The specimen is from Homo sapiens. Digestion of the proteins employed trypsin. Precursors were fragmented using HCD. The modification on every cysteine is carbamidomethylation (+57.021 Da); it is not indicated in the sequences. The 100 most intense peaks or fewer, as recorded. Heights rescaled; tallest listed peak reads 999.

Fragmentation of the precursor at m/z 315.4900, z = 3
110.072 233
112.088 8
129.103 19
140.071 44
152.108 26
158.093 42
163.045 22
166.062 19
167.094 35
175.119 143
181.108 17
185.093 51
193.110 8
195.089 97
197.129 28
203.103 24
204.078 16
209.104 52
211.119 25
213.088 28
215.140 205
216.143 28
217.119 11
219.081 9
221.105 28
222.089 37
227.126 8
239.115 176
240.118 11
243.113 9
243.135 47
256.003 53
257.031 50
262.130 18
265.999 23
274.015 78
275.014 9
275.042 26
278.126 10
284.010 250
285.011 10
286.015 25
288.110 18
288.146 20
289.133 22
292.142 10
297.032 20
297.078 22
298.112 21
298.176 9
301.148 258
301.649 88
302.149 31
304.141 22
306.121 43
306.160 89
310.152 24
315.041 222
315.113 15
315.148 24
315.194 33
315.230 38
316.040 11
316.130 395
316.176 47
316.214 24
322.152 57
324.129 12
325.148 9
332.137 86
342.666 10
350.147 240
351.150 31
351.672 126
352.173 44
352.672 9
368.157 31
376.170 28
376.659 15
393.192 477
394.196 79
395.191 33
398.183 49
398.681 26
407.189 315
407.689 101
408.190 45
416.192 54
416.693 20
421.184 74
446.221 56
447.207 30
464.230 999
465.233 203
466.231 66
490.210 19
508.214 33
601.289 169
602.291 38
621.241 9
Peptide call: LETHASMR
Confidence: 90%
Theoretical neutral mass: 943.4546 Da | Mass error: -6.7 ppm | Share of listed intensity explained: 65% | Bonds covered: 7 of 7 | From protein: Ran-binding protein 6 (RANBP6, O60518) | Location: 107-114 | Neutral mass: 943.448 Da | Residues the ladder does not order: none
Fragment annotation: imm(H) = 110.072; imm(R-NH3) = 112.088; y1-NH3 = 158.093; y1 = 175.119; int HA-CO = 181.108; int HA = 209.104; int TH-CO = 211.119; a2 = 215.140; a2 isotope = 216.143; int SM = 219.081; int TH-H2O = 221.105; int TH = 239.115; int TH isotope = 240.118; b2 = 243.135; y2-NH3 = 289.133; y5-H2O²⁺ = 292.142; y5²⁺ = 301.148; y5²⁺ isotope = 301.649; y5²⁺ 2nd isotope = 302.149; y2 = 306.160; int THA = 310.152; y6-H2O²⁺ = 342.666; int ETH-H2O = 350.147; int ETH-H2O isotope = 351.150; y6²⁺ = 351.672; y6²⁺ isotope = 352.173; y6²⁺ 2nd isotope = 352.672; int ETH = 368.157; y3-NH3 = 376.170; y3 = 393.192; y3 isotope = 394.196; y7-H2O²⁺ = 407.189; y7-H2O²⁺ isotope = 407.689; y7-H2O²⁺ 2nd isotope = 408.190; y7²⁺ = 416.192; y7²⁺ isotope = 416.693; y4-H2O = 446.221; y4-NH3 = 447.207; y4 = 464.230; y4 isotope = 465.233; y5 = 601.289; y5 isotope = 602.291